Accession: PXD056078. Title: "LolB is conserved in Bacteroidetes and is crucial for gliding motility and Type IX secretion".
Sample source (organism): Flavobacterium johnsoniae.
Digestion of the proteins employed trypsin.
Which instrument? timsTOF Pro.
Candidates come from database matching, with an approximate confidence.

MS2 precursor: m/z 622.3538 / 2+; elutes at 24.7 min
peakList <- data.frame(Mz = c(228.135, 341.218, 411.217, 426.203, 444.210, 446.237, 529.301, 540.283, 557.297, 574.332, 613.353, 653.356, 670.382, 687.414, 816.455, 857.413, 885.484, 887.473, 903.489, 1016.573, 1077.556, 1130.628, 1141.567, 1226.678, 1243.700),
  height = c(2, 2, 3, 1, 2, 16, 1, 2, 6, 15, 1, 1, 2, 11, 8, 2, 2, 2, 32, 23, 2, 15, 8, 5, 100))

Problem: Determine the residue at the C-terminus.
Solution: Arginine, R.

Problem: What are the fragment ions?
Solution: 228.135 = b2, 341.218 = b3, 411.217 = b4-NH3, 444.210 = internal-NISE, 446.237 = y4, 529.301 = a5, 557.297 = b5, 574.332 = y5, 613.353 = prec-H2O++, 653.356 = b6-NH3, 670.382 = b6, 687.414 = y6, 816.455 = y7, 885.484 = y8-H2O, 903.489 = y8, 1016.573 = y9, 1130.628 = y10, 1243.700 = prec

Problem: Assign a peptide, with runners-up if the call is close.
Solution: LNISEIKPSSR
Confidence: 0.99
Other contenders: -